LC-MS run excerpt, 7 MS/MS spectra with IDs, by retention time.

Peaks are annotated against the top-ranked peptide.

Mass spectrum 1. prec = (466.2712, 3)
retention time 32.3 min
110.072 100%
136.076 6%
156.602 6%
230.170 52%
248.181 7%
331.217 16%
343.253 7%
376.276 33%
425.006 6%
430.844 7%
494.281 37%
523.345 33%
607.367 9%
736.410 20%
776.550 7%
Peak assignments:
110.072,imm(H)
230.170,tag ion
494.281,b2
376.276,y1
523.345,y2
736.410,b4
331.217,b1
607.367,b3
136.076,imm(Y)
Suggested sequence: (tmt)-TYLEHFK(tmt) picked at isotope +1
Chance of being right: 99%
Alternatives: none
Neutral mass: 1395.792 Da (M+1 peak)

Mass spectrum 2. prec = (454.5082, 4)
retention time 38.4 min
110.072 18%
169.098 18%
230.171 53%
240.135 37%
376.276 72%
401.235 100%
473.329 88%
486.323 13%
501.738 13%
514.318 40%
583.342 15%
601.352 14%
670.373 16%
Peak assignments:
401.235,b2
473.329,y2
376.276,y1
230.171,tag ion
514.318,b3
240.135,PAA internal
169.098,PA internal
670.373,b5-H2O
583.342,b4-H2O
601.352,b4
486.323,a3
Suggested sequence: (tmt)-GNLSSPAAIMGNPK(tmt)
Chance of being right: 90%
Alternatives: none
Mass error: -4.9 ppm
Neutral mass: 1814.004 Da

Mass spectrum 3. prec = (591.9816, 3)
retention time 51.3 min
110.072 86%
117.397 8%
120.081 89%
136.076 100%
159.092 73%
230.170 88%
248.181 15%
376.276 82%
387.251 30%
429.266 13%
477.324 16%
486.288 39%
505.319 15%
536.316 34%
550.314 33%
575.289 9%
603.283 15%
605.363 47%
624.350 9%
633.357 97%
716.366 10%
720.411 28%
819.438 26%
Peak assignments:
136.076,imm(Y)
633.357,b5
120.081,imm(F)
230.170,tag ion
376.276,y1
159.092,imm(W)
605.363,a5
486.288,b4
720.411,y5
819.438,b6
505.319,y2
429.266,b3
Suggested sequence: (tmt)-AAGGFWAYGGTEK(tmt) picked at isotope +1
Chance of being right: 99%
Alternatives: none
Neutral mass: 1772.923 Da (M+1 peak)

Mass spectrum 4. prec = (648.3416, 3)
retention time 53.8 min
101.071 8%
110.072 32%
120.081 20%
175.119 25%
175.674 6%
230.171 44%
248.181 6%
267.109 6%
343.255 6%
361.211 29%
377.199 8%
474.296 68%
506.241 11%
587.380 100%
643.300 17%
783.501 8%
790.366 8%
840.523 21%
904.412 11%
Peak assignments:
587.380,b3
474.296,b2
230.171,tag ion
110.072,imm(H)
361.211,b1
175.119,y1
840.523,b6
120.081,imm(F)
643.300,y5
506.241,y4
904.412,y7
377.199,y3
101.071,imm(Q)
783.501,b5
790.366,y6
267.109,HE internal
Suggested sequence: (tmt)-MILPVGAQNFHEAMR
Chance of being right: 99%
Alternatives: none
Mass error: -4.6 ppm
Neutral mass: 1942.003 Da

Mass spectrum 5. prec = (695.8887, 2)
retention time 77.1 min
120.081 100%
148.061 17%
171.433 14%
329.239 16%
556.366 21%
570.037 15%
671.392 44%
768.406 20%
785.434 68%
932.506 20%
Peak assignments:
120.081,imm(F)
785.434,b5
671.392,b4
556.366,b3
932.506,b6
768.406,b5-NH3
148.061,y1
329.239,b1
Suggested sequence: (tmt)-VINDNFVIVE
Chance of being right: 99%
Alternatives: none
Mass error: -5.6 ppm
Neutral mass: 1389.763 Da

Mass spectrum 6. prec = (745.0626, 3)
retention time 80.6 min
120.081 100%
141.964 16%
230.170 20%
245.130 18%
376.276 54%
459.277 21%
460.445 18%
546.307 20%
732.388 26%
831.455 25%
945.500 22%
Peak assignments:
120.081,imm(F)
376.276,y1
732.388,b4
831.455,b5
945.500,b6
459.277,b2
230.170,tag ion
546.307,b3
245.130,FP internal
Suggested sequence: (tmt)-TQSWVNTFPFETSTK(tmt) picked at isotope +2
Chance of being right: 90%
Alternatives: none
Neutral mass: 2232.166 Da (M+2 peak)

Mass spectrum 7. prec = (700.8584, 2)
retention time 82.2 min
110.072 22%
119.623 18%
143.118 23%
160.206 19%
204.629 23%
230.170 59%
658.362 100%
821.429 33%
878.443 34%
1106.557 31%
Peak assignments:
658.362,b4
230.170,tag ion
878.443,b6
821.429,b5
1106.557,b8
Suggested sequence: (tmt)-ELGEYGLDIY
Chance of being right: 85%
Alternatives: none
Mass error: -3.7 ppm
Neutral mass: 1399.702 Da

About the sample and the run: The sample analysed here came from Danio rerio. Conditions of this sample: material: liver; time: 21 days exposure. Proteolysis was carried out with trypsin. For these measurements the instrument was Q Exactive.